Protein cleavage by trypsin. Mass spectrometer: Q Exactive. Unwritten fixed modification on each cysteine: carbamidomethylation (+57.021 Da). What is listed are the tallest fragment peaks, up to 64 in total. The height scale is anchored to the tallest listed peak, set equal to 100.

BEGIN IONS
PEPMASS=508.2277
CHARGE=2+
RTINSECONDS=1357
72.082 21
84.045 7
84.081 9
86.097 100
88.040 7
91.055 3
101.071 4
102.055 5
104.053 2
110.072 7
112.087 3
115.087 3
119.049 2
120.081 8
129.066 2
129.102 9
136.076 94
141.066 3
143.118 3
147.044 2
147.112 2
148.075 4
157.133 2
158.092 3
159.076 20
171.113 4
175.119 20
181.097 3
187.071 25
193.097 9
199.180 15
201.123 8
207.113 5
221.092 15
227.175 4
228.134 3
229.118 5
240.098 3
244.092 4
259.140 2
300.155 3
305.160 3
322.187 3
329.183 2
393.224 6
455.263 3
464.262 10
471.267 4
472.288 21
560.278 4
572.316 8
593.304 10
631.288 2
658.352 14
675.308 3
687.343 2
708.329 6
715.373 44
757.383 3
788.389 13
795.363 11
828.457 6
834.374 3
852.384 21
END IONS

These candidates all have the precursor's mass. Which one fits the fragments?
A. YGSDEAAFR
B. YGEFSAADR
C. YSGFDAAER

Option A: YGSDEAAFR. Totals of matched b and y ions: 9 for A, 4 for B and 3 for C.

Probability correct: 0.99
Assignments:
ion	m/z
E-H2O immonium	84.045
D immonium	88.040
E immonium	102.055
R-NH3 immonium	112.087
F immonium	120.081
Y immonium	136.076
y1-NH3	158.092
y1	175.119
a2	193.097
b2	221.092
y2-NH3	305.160
y2	322.187
y3	393.224
y4	464.262
y5	593.304
y6	708.329
y7	795.363
y8-H2O	834.374
y8	852.384
Likely interfering peptide: DALGGEPVTR/2 at m/z 507.77, with b2 187.071, b3 300.155, y4 472.288, y6 658.352, y7 715.373, y8 828.457